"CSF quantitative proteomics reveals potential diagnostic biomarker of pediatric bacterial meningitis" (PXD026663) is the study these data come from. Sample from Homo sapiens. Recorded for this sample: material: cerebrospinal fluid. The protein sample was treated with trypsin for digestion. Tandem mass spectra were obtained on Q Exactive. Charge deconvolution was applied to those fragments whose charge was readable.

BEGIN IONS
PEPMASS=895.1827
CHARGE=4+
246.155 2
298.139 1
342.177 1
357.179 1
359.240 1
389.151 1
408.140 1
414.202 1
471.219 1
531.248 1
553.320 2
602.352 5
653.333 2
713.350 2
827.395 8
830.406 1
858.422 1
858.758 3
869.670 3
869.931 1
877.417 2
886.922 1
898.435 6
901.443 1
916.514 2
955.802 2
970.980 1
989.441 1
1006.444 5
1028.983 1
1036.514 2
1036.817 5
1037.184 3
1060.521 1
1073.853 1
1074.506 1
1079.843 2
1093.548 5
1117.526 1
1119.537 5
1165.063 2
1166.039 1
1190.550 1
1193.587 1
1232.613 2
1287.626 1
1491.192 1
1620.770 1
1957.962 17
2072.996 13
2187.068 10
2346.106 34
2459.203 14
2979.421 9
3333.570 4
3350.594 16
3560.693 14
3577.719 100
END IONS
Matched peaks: {"246.155": "y2", "359.240": "y3", "553.320": "y4", "713.350": "y5", "357.179": "y5++", "827.395": "y6", "414.202": "y6++", "898.435": "y7", "531.248": "y8++", "1190.550": "y9", "1957.962": "y16", "653.333": "y16+++", "2072.996": "y17", "1093.548": "y18++", "2346.106": "y19", "2459.203": "y20", "2979.421": "y24", "1036.514": "y25+++", "3350.594": "y27", "1117.526": "y27+++", "342.177": "b3", "471.219": "b4", "877.417": "b7", "1006.444": "b8", "1119.537": "b9", "1232.613": "b10", "1620.770": "b13", "955.802": "b24+++", "1073.853": "b26+++", "970.980": "y16-NH3++", "1165.063": "y19-NH3++", "3333.570": "y27-NH3", "989.441": "b8-NH3", "3577.719": "parent", "389.151": "int. C(cam)LD", "408.140": "int. DYE"}
Proposed sequence: NLNEKDYELLC(cam)LDGTRKPVEEYANC(cam)H(cam)LAR - highly likely, 90%
Chemical formula: C152H241N45O51S2
Calculated mass: 3576.7090 Da
Mass error: -2.0 ppm
Cleavages seen: 19 of 28
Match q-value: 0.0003